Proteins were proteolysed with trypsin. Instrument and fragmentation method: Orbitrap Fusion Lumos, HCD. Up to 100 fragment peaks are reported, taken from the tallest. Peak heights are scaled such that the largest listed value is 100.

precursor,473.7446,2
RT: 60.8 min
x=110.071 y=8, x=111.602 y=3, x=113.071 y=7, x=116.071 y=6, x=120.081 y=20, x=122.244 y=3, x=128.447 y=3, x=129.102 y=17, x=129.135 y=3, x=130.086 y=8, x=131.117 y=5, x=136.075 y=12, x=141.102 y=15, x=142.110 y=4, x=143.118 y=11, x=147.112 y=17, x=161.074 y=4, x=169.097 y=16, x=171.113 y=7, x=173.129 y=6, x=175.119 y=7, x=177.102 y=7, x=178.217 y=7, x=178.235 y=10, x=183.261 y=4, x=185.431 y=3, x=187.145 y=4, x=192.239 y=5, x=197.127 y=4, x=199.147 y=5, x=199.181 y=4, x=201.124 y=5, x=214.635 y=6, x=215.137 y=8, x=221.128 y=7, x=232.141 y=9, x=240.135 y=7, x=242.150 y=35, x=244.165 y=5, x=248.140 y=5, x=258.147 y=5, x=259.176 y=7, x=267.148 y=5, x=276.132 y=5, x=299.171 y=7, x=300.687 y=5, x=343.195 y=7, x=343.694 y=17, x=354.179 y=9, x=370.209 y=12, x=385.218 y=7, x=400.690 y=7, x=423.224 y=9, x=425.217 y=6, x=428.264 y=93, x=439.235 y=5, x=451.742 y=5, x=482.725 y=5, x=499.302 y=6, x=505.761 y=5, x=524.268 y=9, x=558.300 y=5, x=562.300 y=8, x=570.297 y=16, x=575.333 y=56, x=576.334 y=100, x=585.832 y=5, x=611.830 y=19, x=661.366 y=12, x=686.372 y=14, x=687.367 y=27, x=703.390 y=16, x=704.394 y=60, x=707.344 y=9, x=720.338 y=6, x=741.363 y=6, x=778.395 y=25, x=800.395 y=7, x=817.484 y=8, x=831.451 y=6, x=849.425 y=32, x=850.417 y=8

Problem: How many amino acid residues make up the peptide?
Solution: Residue count: 8.

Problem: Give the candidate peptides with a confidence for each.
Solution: PAAHFFEK [99%]

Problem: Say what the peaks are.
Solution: immonium H at 110.07, immonium F at 120.08, y1-H2O at 129.10, y1-NH3 at 130.09, a2 at 141.10, y1 at 147.11, b2 at 169.10, b3 at 240.14, y2-H2O at 258.15, y5++ at 354.18, b7++ at 400.69, y3 at 423.22, y7++ at 425.22, b5 at 524.27, y4 at 570.30, y5 at 707.34, y6 at 778.40, y7 at 849.43

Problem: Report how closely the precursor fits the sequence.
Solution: That is an error of +4.0 ppm, since the calculated m/z is 473.7427.

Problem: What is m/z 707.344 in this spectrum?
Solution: Ion y5 is the peak at m/z 707.344: the last 5 residues (HFFEK), charge 1+.